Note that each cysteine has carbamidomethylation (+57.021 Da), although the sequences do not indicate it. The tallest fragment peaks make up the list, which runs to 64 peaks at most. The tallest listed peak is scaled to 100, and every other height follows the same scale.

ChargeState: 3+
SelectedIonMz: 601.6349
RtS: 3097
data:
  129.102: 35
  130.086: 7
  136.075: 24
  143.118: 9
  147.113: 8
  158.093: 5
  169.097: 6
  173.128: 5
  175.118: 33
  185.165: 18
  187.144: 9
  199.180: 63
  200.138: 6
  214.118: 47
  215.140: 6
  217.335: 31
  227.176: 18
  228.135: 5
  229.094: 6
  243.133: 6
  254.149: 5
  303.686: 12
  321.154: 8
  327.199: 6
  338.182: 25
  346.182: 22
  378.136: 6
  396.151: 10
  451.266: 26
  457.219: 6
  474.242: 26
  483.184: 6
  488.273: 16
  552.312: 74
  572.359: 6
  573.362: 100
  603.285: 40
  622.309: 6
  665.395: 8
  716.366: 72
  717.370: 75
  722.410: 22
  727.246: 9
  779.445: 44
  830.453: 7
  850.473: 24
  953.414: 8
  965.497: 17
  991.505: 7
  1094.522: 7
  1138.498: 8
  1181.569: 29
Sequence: LIEEHSEDAGGLTIYR, probability 0.99
Chemical formula: C78H123N21O28
Monoisotopic mass: 1801.8846 Da
Mass error: -1.0 ppm
Intensity explained: 47%
Cleavages seen: 11 of 15
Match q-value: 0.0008
From protein: Threonine--tRNA ligase (thrS, Q8DT12)
Position in protein: 158-173
Species: Streptococcus mutans
Measured neutral mass: 1801.883 Da
Residues the ladder does not order: E3-H5, S6-E7
Assignments:
136.075: immonium Y
158.093: y1-NH3+
175.118: y1+
187.144: int LT-CO
199.180: a2+
215.140: int LT
227.176: b2+
228.135: int GGL
243.133: int IE
321.154: y2-NH3+
338.182: y2+
378.136: int EEH-H2O
396.151: int EEH
451.266: y3+
474.242: y9-H2O++
483.184: int EEHS
552.312: y4+
622.309: b5+
665.395: y5+
722.410: y6+
779.445: y7+
850.473: y8+
953.414: b8+
965.497: y9+
1138.498: b11+
1181.569: y11+

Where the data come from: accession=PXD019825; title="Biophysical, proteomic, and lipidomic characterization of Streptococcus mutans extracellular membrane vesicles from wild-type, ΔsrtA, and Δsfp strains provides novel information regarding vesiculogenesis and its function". Sample origin: Streptococcus mutans serotype C. Recorded for this sample: material: cytoplasmic membrane; medium: Terleckyj defined medium; genotype: wild type. Digested with trypsin. Run on Q Exactive HF.